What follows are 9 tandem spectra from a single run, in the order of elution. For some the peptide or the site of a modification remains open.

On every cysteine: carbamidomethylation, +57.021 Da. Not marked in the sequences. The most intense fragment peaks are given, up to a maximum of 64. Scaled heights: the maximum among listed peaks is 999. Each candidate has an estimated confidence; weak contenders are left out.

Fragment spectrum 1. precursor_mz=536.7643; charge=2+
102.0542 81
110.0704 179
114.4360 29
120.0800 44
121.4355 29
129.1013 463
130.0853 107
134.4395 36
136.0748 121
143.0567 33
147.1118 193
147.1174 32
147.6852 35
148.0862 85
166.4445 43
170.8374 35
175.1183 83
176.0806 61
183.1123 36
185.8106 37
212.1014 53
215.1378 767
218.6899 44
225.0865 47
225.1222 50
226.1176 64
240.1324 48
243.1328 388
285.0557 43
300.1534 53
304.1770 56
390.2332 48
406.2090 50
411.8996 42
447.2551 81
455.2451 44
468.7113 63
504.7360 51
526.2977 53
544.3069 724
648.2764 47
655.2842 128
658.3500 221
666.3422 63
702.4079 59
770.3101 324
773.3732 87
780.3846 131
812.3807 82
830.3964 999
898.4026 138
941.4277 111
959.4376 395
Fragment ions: 147.1118 y1; 390.2332 y4; 447.2551 y5; 544.3069 y6; 658.3500 y7; 773.3732 y8; 830.3964 y9; 959.4376 y10; 243.1328 b2; 300.1534 b3; 129.1013 y1-18; 130.0853 y1-17; 526.2977 y6-18; 812.3807 y9-18; 941.4277 y10-18; 225.1222 b2-18; 215.1378 a2; 212.1014 int. NP; 102.0542 imm. E
Peptide: LEGN(+0.98)NPGGSVK
Conf.: near certain, 98%
Modifications: deamidation on N4; Theoretical neutral mass: 1071.5197 Da; Protein's organism: Flavobacterium johnsoniae

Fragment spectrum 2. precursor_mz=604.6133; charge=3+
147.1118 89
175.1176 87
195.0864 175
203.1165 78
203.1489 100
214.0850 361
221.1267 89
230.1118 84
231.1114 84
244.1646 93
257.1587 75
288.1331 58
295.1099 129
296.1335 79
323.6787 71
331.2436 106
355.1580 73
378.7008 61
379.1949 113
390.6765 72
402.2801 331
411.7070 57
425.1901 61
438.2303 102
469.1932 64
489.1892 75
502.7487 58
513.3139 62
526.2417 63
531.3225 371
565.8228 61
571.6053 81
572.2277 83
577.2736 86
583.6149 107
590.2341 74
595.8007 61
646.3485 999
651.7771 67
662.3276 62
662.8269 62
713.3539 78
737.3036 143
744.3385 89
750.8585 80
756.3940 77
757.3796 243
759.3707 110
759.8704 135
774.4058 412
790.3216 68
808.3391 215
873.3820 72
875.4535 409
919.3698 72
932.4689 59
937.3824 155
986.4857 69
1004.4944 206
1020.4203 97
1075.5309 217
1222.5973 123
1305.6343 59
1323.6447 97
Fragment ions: 175.1176 y1; 331.2436 y2; 402.2801 y3; 531.3225 y4; 646.3485 y5; 323.6787 y5^2+; 774.4058 y6; 875.4535 y7; 438.2303 y7^2+; 1004.4944 y8; 502.7487 y8^2+; 1075.5309 y9; 1222.5973 y10; 1323.6447 y11; 662.3276 y11^2+; 759.3707 y13^2+; 295.1099 b2; 489.1892 b4; 590.2341 b5; 737.3036 b6; 808.3391 b7; 937.3824 b8; 469.1932 b8^2+; 513.3139 y4-18; 257.1587 y4-18^2+; 756.3940 y6-18; 757.3796 y6-17; 378.7008 y6-18^2+; 379.1949 y6-17^2+; 986.4857 y8-18; 1305.6343 y11-18; 750.8585 y13-17^2+; 231.1114 b2-64; 288.1331 b3-64; 425.1901 b4-64; 526.2417 b5-64; 572.2277 b5-18; 744.3385 b7-64; 873.3820 b8-64; 919.3698 b8-18; 1020.4203 b9-18; 195.0864 int. GH; 230.1118 int. TQ; 296.1335 int. GHT; 662.8269 y11^2+ isotope; 759.8704 y13^2+ isotope
Peptide: FM(+15.99)GHTFAETQDEAK(+28.03)R
Conf.: likely, 70%
Runners-up: FM(+15.99)GHTFAETQDEAKR(+28.03) - long shot, 20%
Protein's organism: Flavobacterium johnsoniae

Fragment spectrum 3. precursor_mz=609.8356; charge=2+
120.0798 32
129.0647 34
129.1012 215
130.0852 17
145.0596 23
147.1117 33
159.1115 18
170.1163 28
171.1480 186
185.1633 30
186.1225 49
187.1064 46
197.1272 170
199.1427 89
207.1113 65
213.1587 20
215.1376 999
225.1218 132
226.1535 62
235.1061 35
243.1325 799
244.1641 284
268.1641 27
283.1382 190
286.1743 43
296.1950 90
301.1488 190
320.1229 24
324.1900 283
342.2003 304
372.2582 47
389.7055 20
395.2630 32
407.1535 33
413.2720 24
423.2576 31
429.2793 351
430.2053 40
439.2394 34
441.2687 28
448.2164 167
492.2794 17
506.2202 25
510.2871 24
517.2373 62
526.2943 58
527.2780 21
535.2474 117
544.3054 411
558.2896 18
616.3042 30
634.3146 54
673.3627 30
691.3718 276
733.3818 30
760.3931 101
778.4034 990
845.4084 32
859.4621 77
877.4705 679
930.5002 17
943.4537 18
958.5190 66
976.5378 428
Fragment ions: 147.1117 y1; 244.1641 y2; 372.2582 y3; 429.2793 y4; 544.3054 y5; 691.3718 y6; 778.4034 y7; 389.7055 y7^2+; 877.4705 y8; 439.2394 y8^2+; 976.5378 y9; 243.1325 b2; 342.2003 b3; 441.2687 b4; 129.1012 y1-18; 130.0852 y1-17; 226.1535 y2-18; 527.2780 y5-17; 760.3931 y7-18; 859.4621 y8-18; 225.1218 b2-18; 324.1900 b3-18; 423.2576 b4-18; 510.2871 b5-18; 215.1376 a2; 413.2720 a4; 159.1115 int. VS-28; 171.1480 int. VV-28; 185.1633 int. IV-28; 186.1225 int. GK; 187.1064 int. VS; 199.1427 int. VV; 207.1113 int. SF-28; 213.1587 int. IV; 235.1061 int. SF; 268.1641 int. VVS-18; 286.1743 int. VVS; 301.1488 int. N(+0.98)GK; 320.1229 int. FN(+0.98)G; 407.1535 int. SFN(+0.98)G; 448.2164 int. FN(+0.98)GK; 120.0798 imm. F
Peptide: EIVVSFN(+0.98)GKPK
Conf.: near certain, 99%
Modifications: deamidation on N7; Theoretical neutral mass: 1217.6656 Da; Protein's organism: Flavobacterium johnsoniae

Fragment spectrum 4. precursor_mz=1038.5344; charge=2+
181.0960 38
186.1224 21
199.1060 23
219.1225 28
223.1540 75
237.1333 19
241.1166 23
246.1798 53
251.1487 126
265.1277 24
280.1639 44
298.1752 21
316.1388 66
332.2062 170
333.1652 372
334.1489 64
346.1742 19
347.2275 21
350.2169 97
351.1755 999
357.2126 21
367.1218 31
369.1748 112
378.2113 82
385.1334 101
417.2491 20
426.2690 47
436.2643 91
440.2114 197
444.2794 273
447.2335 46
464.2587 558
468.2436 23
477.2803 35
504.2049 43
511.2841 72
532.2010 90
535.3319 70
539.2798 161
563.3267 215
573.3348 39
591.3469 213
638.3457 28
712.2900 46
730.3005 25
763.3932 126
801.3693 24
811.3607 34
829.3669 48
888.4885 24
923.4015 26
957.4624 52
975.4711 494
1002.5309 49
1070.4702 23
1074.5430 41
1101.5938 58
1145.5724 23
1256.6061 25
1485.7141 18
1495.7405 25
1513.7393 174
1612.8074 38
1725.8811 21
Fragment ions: 246.1798 y2; 347.2275 y3; 444.2794 y4; 591.3469 y5; 763.3932 y7; 975.4711 y9; 1074.5430 y10; 1145.5724 y11; 1513.7393 y14; 1612.8074 y15; 1725.8811 y16; 351.1755 b3; 464.2587 b4; 563.3267 b5; 1002.5309 b9; 1101.5938 b10; 1485.7141 b14; 426.2690 y4-18; 573.3348 y5-18; 957.4624 y9-18; 1256.6061 y12-17; 1495.7405 y14-18; 333.1652 b3-18; 334.1489 b3-17; 447.2335 b4-17; 186.1224 a2; 436.2643 a4; 535.3319 a5; 181.0960 int. PT-18; 199.1060 int. PT; 223.1540 int. HI-28; 237.1333 int. VH; 241.1166 int. PE(+14.02); 251.1487 int. HI; 280.1639 int. PTV-18; 298.1752 int. PTV; 346.1742 int. FPT; 350.2169 int. VHI; 369.1748 int. PE(+14.02)Q; 385.1334 int. PDGD; 440.2114 int. PE(+14.02)QA; 468.2436 int. VPE(+14.02)Q; 532.2010 int. PDGDF; 539.2798 int. PE(+14.02)QAV
Peptide: NVHIVPE(+14.02)QAVPDGDFPTVK
Conf.: very likely, 85%
Modifications: methylation on E7; Theoretical neutral mass: 2075.0688 Da; Protein's organism: Flavobacterium johnsoniae

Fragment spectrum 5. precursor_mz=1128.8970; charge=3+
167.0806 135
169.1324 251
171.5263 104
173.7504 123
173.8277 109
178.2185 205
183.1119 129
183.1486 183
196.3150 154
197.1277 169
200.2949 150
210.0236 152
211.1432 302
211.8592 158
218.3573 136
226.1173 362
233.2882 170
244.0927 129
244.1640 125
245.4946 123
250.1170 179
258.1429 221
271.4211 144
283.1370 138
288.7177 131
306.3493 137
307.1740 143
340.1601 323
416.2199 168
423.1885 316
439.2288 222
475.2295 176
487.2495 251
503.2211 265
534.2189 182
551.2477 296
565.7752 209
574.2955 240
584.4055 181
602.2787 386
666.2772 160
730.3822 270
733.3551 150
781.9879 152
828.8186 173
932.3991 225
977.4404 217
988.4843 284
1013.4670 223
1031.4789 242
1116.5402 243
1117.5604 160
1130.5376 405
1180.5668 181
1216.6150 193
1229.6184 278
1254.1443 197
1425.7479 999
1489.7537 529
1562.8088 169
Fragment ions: 423.1885 y3; 551.2477 y4; 666.2772 y5; 1180.5668 y10; 1489.7537 y13; 197.1277 b2; 439.2288 b4; 730.3822 b6; 1031.4789 b9; 1130.5376 b10; 565.7752 b10^2+; 1229.6184 b11; 258.1429 y2-18; 487.2495 y4-64; 534.2189 y4-17; 602.2787 y5-64; 1425.7479 y13-64; 1562.8088 y14-64; 307.1740 b3-18; 1013.4670 b9-18; 169.1324 a2; 340.1601 int. PQN; 503.2211 int. PQNY
Peptide: VPQNYKDADVVMLGNLHPLVQSSVLDQM(+15.99)EK as its M+1 isotope
Conf.: very likely, 90%
Modifications: oxidation on M28; Theoretical neutral mass: 3382.6901 Da; Protein's organism: Flavobacterium johnsoniae

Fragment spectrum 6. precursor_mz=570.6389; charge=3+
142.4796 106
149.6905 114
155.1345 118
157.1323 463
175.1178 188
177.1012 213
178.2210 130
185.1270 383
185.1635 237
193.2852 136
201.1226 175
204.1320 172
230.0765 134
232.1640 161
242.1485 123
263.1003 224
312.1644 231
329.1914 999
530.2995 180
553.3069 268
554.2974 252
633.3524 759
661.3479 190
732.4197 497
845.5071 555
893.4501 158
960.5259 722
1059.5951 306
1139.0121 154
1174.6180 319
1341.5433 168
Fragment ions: 204.1320 y2; 633.3524 y6; 732.4197 y7; 845.5071 y8; 960.5259 y9; 1059.5951 y10; 530.2995 y10^2+; 1174.6180 y11; 661.3479 y12^2+; 185.1270 b2; 242.1485 b3; 157.1323 a2; 263.1003 int. FD
Peptide: IAGFFDVDLVSGK(+28.03)EGK
Conf.: toss-up, 50%
Runners-up: IAGFFDVDLVSGKEGK(+28.03) - long shot, 35%
Protein's organism: Flavobacterium johnsoniae

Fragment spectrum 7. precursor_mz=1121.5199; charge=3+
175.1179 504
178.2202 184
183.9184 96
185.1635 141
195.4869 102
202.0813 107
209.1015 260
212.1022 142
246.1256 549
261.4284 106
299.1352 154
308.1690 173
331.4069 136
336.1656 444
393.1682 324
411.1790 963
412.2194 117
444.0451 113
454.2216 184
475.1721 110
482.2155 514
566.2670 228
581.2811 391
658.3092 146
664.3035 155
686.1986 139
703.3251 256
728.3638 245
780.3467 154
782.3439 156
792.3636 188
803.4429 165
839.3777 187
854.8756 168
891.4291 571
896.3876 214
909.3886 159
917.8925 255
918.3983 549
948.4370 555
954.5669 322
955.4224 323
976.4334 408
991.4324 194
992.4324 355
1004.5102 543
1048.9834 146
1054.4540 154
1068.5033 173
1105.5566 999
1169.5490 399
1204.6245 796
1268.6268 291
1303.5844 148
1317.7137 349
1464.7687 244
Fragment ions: 175.1179 y1; 664.3035 y5; 792.3636 y6; 955.4224 y7; 1068.5033 y8; 1169.5490 y9; 1268.6268 y10; 411.1790 b3; 482.2155 b4; 581.2811 b5; 839.3777 b8; 976.4334 b9; 917.8925 b18^2+; 991.4324 b19^2+; 728.3638 y6-64; 891.4291 y7-64; 1004.5102 y8-64; 1105.5566 y9-64; 1204.6245 y10-64; 1317.7137 y11-64; 1464.7687 y12-64; 393.1682 b3-18; 909.3886 b18-17^2+; 246.1256 a2; 454.2216 a4; 948.4370 a9; 202.0813 int. GGS; 212.1022 int. PGG; 299.1352 int. PGGS; 308.1690 int. VHA; 412.2194 int. PGGSL; 918.3983 b18^2+ isotope
Peptide: (+43.01)-MVHAVNSGHPGGSLGCTEFLVTLYQNIM(+15.99)DR
Conf.: long shot, 35%

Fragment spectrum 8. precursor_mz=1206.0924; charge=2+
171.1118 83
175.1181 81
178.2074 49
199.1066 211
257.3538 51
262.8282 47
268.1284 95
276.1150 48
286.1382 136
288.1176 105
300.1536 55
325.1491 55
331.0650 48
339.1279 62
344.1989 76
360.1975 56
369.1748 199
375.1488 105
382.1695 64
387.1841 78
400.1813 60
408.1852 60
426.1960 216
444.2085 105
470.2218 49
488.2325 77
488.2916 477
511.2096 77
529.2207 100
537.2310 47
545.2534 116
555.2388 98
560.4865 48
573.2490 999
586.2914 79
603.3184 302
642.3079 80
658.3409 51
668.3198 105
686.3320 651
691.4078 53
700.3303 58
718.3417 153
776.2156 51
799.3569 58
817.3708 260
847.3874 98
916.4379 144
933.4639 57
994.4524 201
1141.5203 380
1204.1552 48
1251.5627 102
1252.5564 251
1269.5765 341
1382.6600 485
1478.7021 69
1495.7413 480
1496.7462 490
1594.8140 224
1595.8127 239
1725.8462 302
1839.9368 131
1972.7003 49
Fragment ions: 175.1181 y1; 360.1975 y3; 488.2916 y4; 603.3184 y5; 718.3417 y6; 847.3874 y7; 994.4524 y8; 1141.5203 y9; 1269.5765 y10; 1382.6600 y11; 1495.7413 y12; 1594.8140 y13; 1725.8462 y14; 199.1066 b2; 286.1382 b3; 387.1841 b4; 444.2085 b5; 573.2490 b6; 686.3320 b7; 817.3708 b8; 916.4379 b9; 586.2914 y5-17; 700.3303 y6-18; 1251.5627 y10-18; 1252.5564 y10-17; 268.1284 b3-18; 369.1748 b4-18; 426.1960 b5-18; 555.2388 b6-18; 668.3198 b7-18; 799.3569 b8-18; 171.1118 a2; 545.2534 a6; 658.3409 a7; 288.1176 int. TGE; 300.1536 int. GEI; 344.1989 int. IMV; 375.1488 int. STGE; 1496.7462 y12 isotope; 1595.8127 y13 isotope
Peptide: (+26.02)-TASTGEIMVLIQFFEDDKANR
Conf.: very likely, 90%
Modifications: an acetaldehyde adduct on the N-terminus; Theoretical neutral mass: 2410.1839 Da; Protein's organism: Flavobacterium johnsoniae

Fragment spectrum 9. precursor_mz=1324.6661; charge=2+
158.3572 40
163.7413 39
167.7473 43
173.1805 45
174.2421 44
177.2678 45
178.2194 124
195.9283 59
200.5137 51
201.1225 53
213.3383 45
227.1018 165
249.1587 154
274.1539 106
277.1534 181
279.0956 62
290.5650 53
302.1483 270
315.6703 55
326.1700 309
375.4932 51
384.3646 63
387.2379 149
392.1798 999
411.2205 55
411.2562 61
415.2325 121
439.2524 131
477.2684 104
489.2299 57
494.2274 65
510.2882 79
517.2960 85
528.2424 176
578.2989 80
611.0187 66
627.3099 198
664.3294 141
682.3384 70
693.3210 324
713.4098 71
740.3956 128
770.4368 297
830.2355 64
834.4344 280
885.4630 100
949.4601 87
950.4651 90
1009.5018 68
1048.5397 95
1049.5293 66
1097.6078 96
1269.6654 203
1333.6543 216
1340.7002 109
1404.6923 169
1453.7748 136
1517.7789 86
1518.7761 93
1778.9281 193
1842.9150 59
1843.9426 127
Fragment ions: 517.2960 y4; 664.3294 y5; 834.4344 y7; 949.4601 y8; 1333.6543 y12; 1404.6923 y13; 1517.7789 y14; 277.1534 b2; 392.1798 b3; 713.4098 y6-64; 770.4368 y7-64; 885.4630 y8-64; 1097.6078 y10-64; 1269.6654 y12-64; 1340.7002 y13-64; 1453.7748 y14-64; 249.1587 a2; 302.1483 int. PGF; 326.1700 int. DIP; 415.2325 int. IPGF; 439.2524 int. PEVL; 489.2299 int. YDIP; 510.2882 int. PEVLA; 528.2424 int. PGFPE; 627.3099 int. PGFPEV; 950.4651 y8 isotope; 1518.7761 y14 isotope
Peptide: IYDIPGFPEVLAGDLVDGLM(+15.99)EQIK
Conf.: very likely, 90%
Modifications: oxidation on M20; Theoretical neutral mass: 2647.3455 Da; Protein's organism: Flavobacterium johnsoniae

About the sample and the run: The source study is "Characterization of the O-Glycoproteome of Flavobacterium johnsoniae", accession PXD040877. Species of origin: Flavobacterium johnsoniae UW101. Experimental condition: strain: UW101; material: soluble fraction; extract: SDS-PAGE gel bands, trypsin digest. Cleavage enzyme: trypsin. What were the spectra measured on? Orbitrap Fusion Lumos.